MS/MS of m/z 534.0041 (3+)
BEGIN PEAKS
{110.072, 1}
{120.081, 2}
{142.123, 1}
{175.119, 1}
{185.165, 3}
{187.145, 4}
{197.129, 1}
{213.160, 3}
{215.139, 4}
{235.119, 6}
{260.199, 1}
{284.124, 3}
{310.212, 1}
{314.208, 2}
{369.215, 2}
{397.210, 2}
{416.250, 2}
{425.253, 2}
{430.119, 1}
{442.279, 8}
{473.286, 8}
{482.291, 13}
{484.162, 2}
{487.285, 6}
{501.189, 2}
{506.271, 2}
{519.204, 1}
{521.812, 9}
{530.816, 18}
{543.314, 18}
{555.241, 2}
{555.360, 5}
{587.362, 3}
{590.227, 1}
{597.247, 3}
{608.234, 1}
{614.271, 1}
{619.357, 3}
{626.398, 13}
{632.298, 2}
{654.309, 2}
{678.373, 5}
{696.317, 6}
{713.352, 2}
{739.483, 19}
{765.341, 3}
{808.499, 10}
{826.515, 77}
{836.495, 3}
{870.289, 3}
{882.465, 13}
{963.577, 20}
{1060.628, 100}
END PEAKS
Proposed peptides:
1. LTLVLPHSLALPVAR - secure, 99%
PTMs: none
Chemical formula: C75H130N20O18
Calculated monoisotopic mass: 1598.9872 Da
Error: +2.0 ppm
Bonds covered: 10 of 14
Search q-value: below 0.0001
Source protein: Bacterial alpha-2-macroglobulin MG10 domain-containing protein (BN1205_038390, B9QNR2)
Position in protein: 474-488
Organism: Toxoplasma gondii
Precursor neutral mass: 1598.990 Da
Residues the ladder does not order: L1-T2, L3-V4, P12-A14
Ion assignments:
110.072  imm H
175.119  y1
185.165  internal LV-CO
187.145  a2
197.129  b2-H2O
213.160  internal LV
215.139  b2
235.119  internal PH
310.212  b3-H2O
314.208  internal TLV
425.253  y4-NH3
442.279  y4
473.286  y9-H2O++
482.291  y9++
506.271  internal PHSLA
521.812  y10-H2O++
530.816  y10++
555.360  y5
587.362  y11++
619.357  internal PHSLAL
626.398  y6
739.483  y7
808.499  y8-H2O
826.515  y8
963.577  y9
1060.628  y10

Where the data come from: The study covers Homo sapiens and Toxoplasma gondii RH. Sample details: strain: RH AP2XII-1 mAID / AP2XI-2 mAID; material: infected human foreskin fibroblast cells; genotype: AP2XII-1 and AP2XI-2 conditional double knockdown (auxin-inducible degron); treatment: indole-3-acetic acid (AP2 depletion); time: 48 h; medium: DMEM with 10% fetal bovine serum. Protease for the digest: trypsin. The peptides were measured on Q Exactive HF.